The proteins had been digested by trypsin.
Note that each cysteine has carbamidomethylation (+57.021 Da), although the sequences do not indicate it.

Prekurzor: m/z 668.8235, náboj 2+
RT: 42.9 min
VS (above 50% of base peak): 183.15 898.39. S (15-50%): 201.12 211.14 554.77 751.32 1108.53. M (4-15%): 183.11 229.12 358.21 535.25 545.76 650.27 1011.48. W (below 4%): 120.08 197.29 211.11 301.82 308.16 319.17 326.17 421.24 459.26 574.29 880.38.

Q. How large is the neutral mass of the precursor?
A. First m/z − 1.00728, then × 2: 1335.632 Da.

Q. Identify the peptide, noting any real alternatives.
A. EVPIFTDSESGR - high

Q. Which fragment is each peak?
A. 319.17 y3 | 535.25 y5 | 650.27 y6 | 751.32 y7 | 898.39 y8 | 1011.48 y9 | 1108.53 y10 | 554.77 y10^2 | 229.12 b2 | 326.17 b3 | 880.38 y8-H2O | 545.76 y10-H2O^2 | 211.11 b2-H2O | 308.16 b3-H2O | 421.24 b4-H2O | 201.12 a2 | 183.15 int(PI-CO) | 211.14 int(PI) | 358.21 int(PIF) | 459.26 int(PIFT) | 574.29 int(PIFTD) | 120.08 F immonium

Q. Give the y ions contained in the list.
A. y3, y5, y6, y7, y8, y9 and y10.

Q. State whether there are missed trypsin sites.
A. None.